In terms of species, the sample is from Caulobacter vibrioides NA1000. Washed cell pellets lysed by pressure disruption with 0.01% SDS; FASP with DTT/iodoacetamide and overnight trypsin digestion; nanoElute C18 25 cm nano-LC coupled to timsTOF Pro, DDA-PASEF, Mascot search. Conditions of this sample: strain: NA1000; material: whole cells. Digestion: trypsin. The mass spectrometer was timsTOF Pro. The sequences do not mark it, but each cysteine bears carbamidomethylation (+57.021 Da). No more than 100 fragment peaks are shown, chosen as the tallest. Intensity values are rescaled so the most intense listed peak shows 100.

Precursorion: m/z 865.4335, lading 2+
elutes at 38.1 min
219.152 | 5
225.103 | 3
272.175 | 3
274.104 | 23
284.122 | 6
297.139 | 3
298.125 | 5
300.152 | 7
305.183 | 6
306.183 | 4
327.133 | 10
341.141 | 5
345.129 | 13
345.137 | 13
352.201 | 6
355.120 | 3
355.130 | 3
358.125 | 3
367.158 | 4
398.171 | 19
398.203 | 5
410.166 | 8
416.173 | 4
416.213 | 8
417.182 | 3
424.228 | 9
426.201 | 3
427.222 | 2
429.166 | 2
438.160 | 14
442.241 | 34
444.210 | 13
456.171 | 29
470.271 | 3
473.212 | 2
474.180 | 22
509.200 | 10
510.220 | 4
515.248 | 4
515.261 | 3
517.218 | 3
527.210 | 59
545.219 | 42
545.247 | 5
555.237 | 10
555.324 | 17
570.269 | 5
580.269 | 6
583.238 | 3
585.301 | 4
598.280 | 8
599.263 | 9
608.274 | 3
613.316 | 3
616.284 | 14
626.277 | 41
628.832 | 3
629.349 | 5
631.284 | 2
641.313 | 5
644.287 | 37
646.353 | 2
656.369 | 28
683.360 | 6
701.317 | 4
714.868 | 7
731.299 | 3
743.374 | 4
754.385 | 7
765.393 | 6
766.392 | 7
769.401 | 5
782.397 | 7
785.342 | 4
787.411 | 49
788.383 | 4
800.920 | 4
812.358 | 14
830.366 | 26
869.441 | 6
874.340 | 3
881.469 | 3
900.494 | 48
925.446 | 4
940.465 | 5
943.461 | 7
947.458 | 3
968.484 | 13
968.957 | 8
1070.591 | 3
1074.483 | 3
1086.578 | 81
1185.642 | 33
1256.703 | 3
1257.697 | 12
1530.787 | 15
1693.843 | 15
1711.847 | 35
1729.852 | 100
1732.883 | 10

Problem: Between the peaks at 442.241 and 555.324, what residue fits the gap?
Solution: Observed 113.083, residue mass 113.084, matched to leucine or isoleucine (L/I).

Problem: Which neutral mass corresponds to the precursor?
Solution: Mass (neutral) 1728.852 Da, computed as (m/z − 1.00728) × 2.

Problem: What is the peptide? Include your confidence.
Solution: EATGDAVWIMTLHSAK (0.99)

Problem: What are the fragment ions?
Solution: 1729.852 is precursor, 1086.578 is y9, 527.210 is b6-H2O, 787.411 is y7, 900.494 is y8, 545.219 is b6, 626.277 is b7-H2O, 644.287 is b7, 442.241 is y4, 1185.642 is y10, 456.171 is b5-H2O, 656.369 is y6, 830.366 is b8, 274.104 is int(TGD), 474.180 is b5, 555.324 is y5, 812.358 is b8-H2O, 345.137 is int(ATGD), 424.228 is y4-H2O, 714.868 is y13 2+, 943.461 is b9, 765.393 is y14 2+, 284.122 is b3-H2O, 305.183 is y3, 341.141 is b4-H2O, 769.401 is y7-H2O, 800.920 is y15 2+, 925.446 is b9-H2O, 1074.483 is b10

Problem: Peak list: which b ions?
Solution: b5, b6, b7, b8, b9 and b10.

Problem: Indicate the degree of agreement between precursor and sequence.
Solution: With a calculated m/z of 865.4325, the error comes to +1.1 ppm.

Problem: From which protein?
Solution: DNA 3'-5' helicase (uvrD, A0A0H3C7U0), residues 574 to 589.

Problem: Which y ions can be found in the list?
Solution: y3, y4, y5, y6, y7, y8, y9, y10, y13, y14 and y15.